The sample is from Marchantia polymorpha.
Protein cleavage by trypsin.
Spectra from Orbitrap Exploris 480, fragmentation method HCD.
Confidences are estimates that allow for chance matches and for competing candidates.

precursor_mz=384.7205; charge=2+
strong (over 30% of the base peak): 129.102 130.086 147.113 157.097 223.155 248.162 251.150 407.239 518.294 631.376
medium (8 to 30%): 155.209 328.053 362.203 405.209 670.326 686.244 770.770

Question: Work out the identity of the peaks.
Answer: y1 (147.113), y2 (248.162), y3 (362.203), y5 (518.294), y6 (631.376), b2 (251.150), b4 (407.239), y1-H2O (129.102), y1-NH3 (130.086), a2 (223.155), int(GV) (157.097)

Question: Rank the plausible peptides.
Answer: HLGVNTK
Estimated confidence: 99%

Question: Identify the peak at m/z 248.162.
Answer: m/z: 248.162 | Ion: y2 | Description: the last 2 residues (TK), charge 1+

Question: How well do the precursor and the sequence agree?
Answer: The error is -3.3 ppm relative to the theoretical m/z of 384.7218.

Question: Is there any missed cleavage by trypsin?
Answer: None were missed.

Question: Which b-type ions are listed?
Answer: b2 and b4.